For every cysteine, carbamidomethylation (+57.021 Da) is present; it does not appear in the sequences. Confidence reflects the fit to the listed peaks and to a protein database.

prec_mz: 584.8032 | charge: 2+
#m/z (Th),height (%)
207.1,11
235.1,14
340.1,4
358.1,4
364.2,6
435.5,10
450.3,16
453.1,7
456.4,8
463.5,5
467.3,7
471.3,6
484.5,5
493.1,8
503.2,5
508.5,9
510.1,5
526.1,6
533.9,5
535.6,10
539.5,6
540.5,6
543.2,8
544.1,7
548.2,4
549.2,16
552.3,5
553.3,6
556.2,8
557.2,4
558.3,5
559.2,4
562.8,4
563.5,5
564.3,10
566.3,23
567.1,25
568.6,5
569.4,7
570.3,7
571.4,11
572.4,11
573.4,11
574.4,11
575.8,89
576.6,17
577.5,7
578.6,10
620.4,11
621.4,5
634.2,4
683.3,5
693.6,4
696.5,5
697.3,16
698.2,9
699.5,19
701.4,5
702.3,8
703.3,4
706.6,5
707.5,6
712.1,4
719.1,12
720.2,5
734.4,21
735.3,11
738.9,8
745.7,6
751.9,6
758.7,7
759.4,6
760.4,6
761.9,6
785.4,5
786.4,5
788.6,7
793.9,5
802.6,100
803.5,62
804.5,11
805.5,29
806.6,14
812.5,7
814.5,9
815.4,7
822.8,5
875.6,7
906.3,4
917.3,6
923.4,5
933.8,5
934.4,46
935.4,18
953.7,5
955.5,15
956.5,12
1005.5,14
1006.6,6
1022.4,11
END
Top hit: YAEANGLGFVK (prob. 0.99)
PTMs: none
Theoretical neutral mass: 1167.5924 Da
Mass error: -0.5 ppm
Bond coverage: 8 of 10
Residues the ladder does not order: G6-L7, G8-F9
Ions assigned: 450.3 = y4; 620.4 = y6; 734.4 = y7; 805.5 = y8; 934.4 = y9; 1005.5 = y10; 235.1 = b2; 364.2 = b3; 549.2 = b5; 923.4 = b9; 1022.4 = b10; 702.3 = b7-NH3; 759.4 = b8-NH3; 906.3 = b9-NH3; 207.1 = a2; 575.8 = precursor-H2O^2; 621.4 = y6+i; 703.3 = b7-NH3+i; 735.3 = y7+i; 806.6 = y8+i; 935.4 = y9+i; 1006.6 = y10+i

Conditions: The sample was obtained from Ceratopteris richardii. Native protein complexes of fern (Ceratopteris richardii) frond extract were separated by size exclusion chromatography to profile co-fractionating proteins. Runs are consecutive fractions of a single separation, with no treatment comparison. Experimental condition: run type: fraction series; material: frond extract; extract: native extract, size exclusion chromatography. The protease used was trypsin. Spectra were acquired on Orbitrap Fusion. Expect fragment mass errors of up to 0.5 m/z.